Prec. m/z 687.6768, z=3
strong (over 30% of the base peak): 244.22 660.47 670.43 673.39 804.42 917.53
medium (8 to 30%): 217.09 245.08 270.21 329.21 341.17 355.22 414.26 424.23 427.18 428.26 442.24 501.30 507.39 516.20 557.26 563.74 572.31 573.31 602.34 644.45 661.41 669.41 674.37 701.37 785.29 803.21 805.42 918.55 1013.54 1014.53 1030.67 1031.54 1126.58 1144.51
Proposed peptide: TDAGNLETQTIIMATGAEPK
Estimated probability: 0.99
Competing matches: n/a
Chemical formula: C86H145N23O33S | Calculated monoisotopic mass: 2060.0096 Da | Matched intensity: 57% | Cleavages seen: 10 of 19 | Precursor neutral mass: 2060.009 Da | Residues the ladder does not order: T1-D2, A3-L6, T8-T10, G16-E18, P19-K20
Fragment matches: y2 (244.22), y5 (501.30), y6 (602.34), y7 (673.39), y8 (804.42), y9 (917.53), y10 (1030.67), b2 (217.09), b6 (572.31), b7 (701.37), b10 (1031.54), b11 (1144.51), y3-H2O (355.22), y4-NH3 (427.18), b3-H2O (270.21), b5-NH3 (442.24), b8-NH3 (785.29), b11-H2O (1126.58), b10++ or y10++ (516.20), y10-NH3 or b10-H2O (1013.54), y8 13C (805.42), y9 13C (918.55)

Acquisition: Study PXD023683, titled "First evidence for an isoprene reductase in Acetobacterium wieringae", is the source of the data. Recorded for this sample: organism: enrichment culture (Acetobacterium wieringae and Comamonas sp.); material: cells; medium: H2/bicarbonate minimal medium; treatment: no isoprene; time: 10 days. Proteolysis was carried out with trypsin. The spectra come from Orbitrap Fusion Lumos, and fragmentation was by HCD. Fragments were measured at unit resolution, so match them within 0.5 m/z.